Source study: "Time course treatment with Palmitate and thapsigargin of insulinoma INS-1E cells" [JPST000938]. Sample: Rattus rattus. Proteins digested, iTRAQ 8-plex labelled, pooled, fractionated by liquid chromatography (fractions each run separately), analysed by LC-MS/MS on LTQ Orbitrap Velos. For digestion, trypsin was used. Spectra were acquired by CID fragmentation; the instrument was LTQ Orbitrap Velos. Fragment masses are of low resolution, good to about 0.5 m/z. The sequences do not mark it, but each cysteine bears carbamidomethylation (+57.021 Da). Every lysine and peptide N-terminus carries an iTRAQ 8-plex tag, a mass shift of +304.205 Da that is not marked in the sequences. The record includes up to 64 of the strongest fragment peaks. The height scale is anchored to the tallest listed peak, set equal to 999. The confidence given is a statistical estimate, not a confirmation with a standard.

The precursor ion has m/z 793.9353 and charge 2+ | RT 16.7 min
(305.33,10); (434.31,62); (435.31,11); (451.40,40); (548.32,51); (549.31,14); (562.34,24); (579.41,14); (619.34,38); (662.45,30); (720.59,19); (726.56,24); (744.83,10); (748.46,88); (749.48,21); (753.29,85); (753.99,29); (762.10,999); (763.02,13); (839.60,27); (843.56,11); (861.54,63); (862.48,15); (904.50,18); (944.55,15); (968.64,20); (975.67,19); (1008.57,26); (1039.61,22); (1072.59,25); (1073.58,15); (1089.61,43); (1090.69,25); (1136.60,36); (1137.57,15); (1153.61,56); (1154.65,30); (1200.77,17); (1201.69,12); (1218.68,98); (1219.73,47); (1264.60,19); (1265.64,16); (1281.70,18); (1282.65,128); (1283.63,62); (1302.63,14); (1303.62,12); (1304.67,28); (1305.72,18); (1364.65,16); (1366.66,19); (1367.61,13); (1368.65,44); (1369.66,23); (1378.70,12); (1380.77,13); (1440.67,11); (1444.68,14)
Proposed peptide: ENAELM(ox)QK
Match confidence: 0.99
Modifications: oxidation on M6; Molecular formula: C53[13C]14H115N17[15N]2O22S; Precursor error: -2.2 ppm; Intensity explained: 20%; Backbone bonds with an ion: 7 of 7; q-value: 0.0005; Observed mass: 1585.856 Da; Residues whose order the peaks leave open: none
Marked peaks:
(305.33,10) ?; (434.31,62) ?; (435.31,11) ?; (451.40,40) y1; (548.32,51) b2; (549.31,14) b2 M+1; (562.34,24) y2-17; (579.41,14) y2; (619.34,38) b3; (662.45,30) ?; (720.59,19) ?; (726.56,24) y3; (744.83,10) ?; (748.46,88) b4; (749.48,21) b4 M+1; (753.29,85) ?; (753.99,29) ?; (762.10,999) ?; (763.02,13) ?; (839.60,27) y4; (843.56,11) ?; (861.54,63) b5; (862.48,15) b5 M+1; (904.50,18) ?; (944.55,15) ?; (968.64,20) ?; (975.67,19) ?; (1008.57,26) b6; (1039.61,22) y6; (1072.59,25) ?; (1073.58,15) ?; (1089.61,43) ?; (1090.69,25) ?; (1136.60,36) ?; (1137.57,15) ?; (1153.61,56) y7; (1154.65,30) y7 M+1; (1200.77,17) ?; (1201.69,12) ?; (1218.68,98) ?; (1219.73,47) ?; (1264.60,19) ?; (1265.64,16) ?; (1281.70,18) ?; (1282.65,128) ?; (1283.63,62) ?; (1302.63,14) ?; (1303.62,12) ?; (1304.67,28) ?; (1305.72,18) ?; (1364.65,16) ?; (1366.66,19) ?; (1367.61,13) ?; (1368.65,44) ?; (1369.66,23) ?; (1378.70,12) ?; (1380.77,13) ?; (1440.67,11) ?; (1444.68,14) ?